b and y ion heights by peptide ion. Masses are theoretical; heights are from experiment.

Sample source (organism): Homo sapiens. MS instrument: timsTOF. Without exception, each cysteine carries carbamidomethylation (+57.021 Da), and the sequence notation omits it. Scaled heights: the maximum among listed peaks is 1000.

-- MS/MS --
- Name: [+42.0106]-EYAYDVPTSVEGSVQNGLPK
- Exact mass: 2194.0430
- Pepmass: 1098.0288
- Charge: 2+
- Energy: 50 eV
528.314   649 y5
656.373   1000 y6
755.441   359 y7
842.473   573 y8
1353.584   511 b12
1412.738   198 y14

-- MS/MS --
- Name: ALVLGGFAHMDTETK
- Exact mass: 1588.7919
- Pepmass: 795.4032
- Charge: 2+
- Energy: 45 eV
185.128   752 b2
284.197   468 b3
593.278   1000 y5
658.392   514 b7
724.318   780 y6
729.429   220 b8
861.377   193 y7
866.488   725 b9
932.414   183 y8
1079.483   321 y9
1136.504   312 y10
1193.526   486 y11
1306.610   716 y12
1405.678   596 y13

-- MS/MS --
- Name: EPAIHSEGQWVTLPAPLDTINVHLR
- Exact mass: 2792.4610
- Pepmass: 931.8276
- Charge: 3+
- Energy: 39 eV
288.203   570 y2
425.262   162 y3
524.330   318 y4
568.262   363 b10^2+
589.338   341 y10^2+
617.796   492 b11^2+
638.373   335 y5
668.320   598 b12^2+
673.383   1000 y12^2+
724.862   452 b13^2+
729.925   313 y13^2+
751.457   179 y6
829.983   173 y15^2+
852.505   218 y7
949.437   324 b9
967.532   318 y8
971.489   357 b18^2+
1135.517   179 b10
1177.669   285 y10
1234.585   156 b11
1248.672   123 y22^2+
1248.706   330 y11
1345.759   492 y12
1448.717   106 b13
1458.843   56 y13

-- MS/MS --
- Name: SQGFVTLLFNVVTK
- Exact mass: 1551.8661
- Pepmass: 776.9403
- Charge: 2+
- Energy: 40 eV
273.119   765 b3
347.229   548 y3
420.188   1000 b4
519.256   574 b5
560.340   843 y5
707.409   705 y6
820.493   557 y7
933.577   661 y8
993.540   400 b9
1034.625   330 y9
1133.693   261 y10
1337.783   217 y12

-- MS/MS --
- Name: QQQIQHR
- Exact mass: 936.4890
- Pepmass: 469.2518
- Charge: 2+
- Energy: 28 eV
440.236   908 y3
498.267   487 b4
553.320   974 y4
681.379   1000 y5
809.438   763 y6

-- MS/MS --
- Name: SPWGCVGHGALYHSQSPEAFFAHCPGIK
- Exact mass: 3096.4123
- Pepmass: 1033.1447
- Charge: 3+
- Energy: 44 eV
428.193   590 b4
687.292   573 b6
687.337   761 y12^2+
711.361   470 y6
711.822   496 b13^2+
838.398   667 y15^2+
862.884   316 b16^2+
881.372   282 b8
906.928   1000 y16^2+
938.394   692 b9
975.931   607 b18^2+
1009.431   179 b10
1011.450   530 b19^2+
1076.535   667 y9
1109.031   615 y20^2+
1147.572   367 y10
1158.518   897 b21^2+
1206.071   402 y22^2+
1262.566   427 b23^2+
1285.578   85 b12
1335.621   316 y24^2+

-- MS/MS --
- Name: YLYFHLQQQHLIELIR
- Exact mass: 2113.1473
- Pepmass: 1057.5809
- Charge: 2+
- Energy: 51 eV
440.218   942 b3
530.330   1000 y4
643.414   558 y5
724.345   1000 b5
837.429   907 b6
893.557   628 y7
1277.732   488 y10

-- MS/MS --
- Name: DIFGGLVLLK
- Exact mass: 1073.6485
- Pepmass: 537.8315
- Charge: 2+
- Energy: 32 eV
260.197   463 y2
373.281   555 y3
433.208   256 b4
472.349   370 y4
585.433   97 y5
603.314   282 b6
642.455   207 y6
699.476   1000 y7
846.545   432 y8

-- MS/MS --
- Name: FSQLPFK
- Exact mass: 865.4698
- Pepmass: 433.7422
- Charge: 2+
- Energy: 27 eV
294.181   281 y2
391.234   1000 y3
504.318   341 y4
632.377   557 y5
719.409   323 y6

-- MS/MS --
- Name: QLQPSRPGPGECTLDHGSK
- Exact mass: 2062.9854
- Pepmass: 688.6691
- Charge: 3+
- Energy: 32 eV
242.150   333 b2
370.208   1000 b3
379.196   855 y7^2+
428.225   623 y4
543.252   201 y5
600.769   484 y11^2+
656.336   340 y6
677.806   616 y13^2+
847.899   667 y16^2+
911.929   289 y17^2+
917.415   314 y8
968.471   283 y18^2+
1354.606   384 y13

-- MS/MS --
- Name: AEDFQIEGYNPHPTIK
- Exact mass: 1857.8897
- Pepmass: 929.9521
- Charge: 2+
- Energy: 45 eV
316.114   636 b3
458.297   648 y4
463.182   602 b4
591.241   636 b5
595.356   1000 y5
692.409   989 y6
704.325   125 b6
806.452   477 y7
833.368   614 b7
969.515   489 y8
1026.537   852 y9
1053.452   330 b9
1155.579   625 y10
1268.663   841 y11

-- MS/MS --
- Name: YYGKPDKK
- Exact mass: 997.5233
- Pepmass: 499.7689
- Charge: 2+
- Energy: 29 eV
275.208   462 y2
327.134   490 b2
384.155   414 b3
390.235   283 y3
487.287   386 y4
512.250   379 b4
672.404   483 y6
724.330   1000 b6
835.467   579 y7
852.425   497 b7